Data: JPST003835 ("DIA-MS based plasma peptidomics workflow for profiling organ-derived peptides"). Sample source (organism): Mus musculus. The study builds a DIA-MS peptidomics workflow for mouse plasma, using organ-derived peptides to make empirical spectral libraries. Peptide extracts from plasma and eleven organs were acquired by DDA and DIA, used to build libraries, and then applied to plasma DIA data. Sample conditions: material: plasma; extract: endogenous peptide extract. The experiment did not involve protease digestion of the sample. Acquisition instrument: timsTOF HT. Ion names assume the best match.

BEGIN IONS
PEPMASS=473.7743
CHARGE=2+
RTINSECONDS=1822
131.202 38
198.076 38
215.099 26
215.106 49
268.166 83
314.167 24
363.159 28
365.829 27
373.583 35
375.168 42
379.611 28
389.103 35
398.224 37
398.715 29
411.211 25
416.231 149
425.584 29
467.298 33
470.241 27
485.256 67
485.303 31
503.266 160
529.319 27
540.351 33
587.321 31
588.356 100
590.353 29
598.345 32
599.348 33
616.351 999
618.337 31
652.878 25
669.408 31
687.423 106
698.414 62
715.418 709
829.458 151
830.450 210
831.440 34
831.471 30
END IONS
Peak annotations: b4 at 416.23; b5 +S at 503.27; b6 +L at 616.35; b7 +V at 715.42; b8 +N at 829.46; y2-NH3 at 215.11; b3-NH3 at 268.17; b4-H2O at 398.22; b5-H2O at 485.26; b6-H2O at 598.35; a6 at 588.36; a7 at 687.42; internal GVMS at 375.17
Best match: KGVMSLVNV, confident, 99%
Modifications: none
Share of listed intensity explained: 72%
From protein: Rabankyrin-5 (Ankfy1, Q810B6)
Protein's organism: Mus musculus
Observed mass: 945.534 Da